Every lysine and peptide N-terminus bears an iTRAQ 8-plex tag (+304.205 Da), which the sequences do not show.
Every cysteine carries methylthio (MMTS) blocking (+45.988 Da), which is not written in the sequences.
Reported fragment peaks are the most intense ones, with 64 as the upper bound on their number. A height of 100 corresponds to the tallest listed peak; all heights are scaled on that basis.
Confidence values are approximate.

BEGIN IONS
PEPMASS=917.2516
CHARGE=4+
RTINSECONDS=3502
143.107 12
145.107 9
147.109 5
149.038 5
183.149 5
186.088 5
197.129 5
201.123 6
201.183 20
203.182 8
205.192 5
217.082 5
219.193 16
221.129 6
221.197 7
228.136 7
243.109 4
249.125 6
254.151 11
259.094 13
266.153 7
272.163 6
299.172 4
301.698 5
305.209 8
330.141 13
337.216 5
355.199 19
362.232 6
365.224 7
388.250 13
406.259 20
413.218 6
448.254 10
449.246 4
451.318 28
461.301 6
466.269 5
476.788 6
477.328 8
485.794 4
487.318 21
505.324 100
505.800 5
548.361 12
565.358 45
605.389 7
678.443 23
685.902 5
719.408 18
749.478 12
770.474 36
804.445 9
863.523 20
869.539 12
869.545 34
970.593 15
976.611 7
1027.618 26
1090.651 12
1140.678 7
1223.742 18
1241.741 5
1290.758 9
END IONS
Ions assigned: y1 451.318 | y2 565.358 | y3 678.443 | y4 749.478 | y5 863.523 | y6 976.611 | y7 1090.651 | y9 1290.758 | b1 406.259 | b2 505.324 | b5 770.474 | b6 869.539 | b7 970.593 | b8 1027.618 | b9 1140.678 | b10 1241.741 | b2-H2O 487.318 | b10-H2O 1223.742 | a2 477.328 | internal-GQ 186.088 | internal-VP 197.129 | internal-VT 201.123 | internal-SE 217.082 | internal-TF-CO 221.129 | internal-IN 228.136 | internal-GGQ 243.109 | internal-TF 249.125 | internal-EE 259.094 | internal-LNA 299.172 | internal-SGGQ 330.141
Interpretation: TVPPAVTGITFLSGGQSEEEASINLNAINK
Probability: 0.99
Chemical formula: C147[13C]14H265N41[15N]2O53; Calculated mass: 3664.9773 Da; Precursor mass error: -0.0 ppm; Matched intensity: 62%; Backbone bonds with an ion: 16 of 29; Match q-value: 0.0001; Source protein: Fructose-bisphosphate aldolase A (ALDOA, P04075); Protein positions: 260-289; Organism: Homo sapiens; Order not fixed by the main ion series: P3-A5, F11-A21, S22-I23

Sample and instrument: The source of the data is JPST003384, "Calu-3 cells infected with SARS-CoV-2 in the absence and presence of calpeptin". The sample under study is from Homo sapiens. Experimental condition: strain: Calu-3; material: cells. The digestion used trypsin. Analysis was carried out on TripleTOF 5600.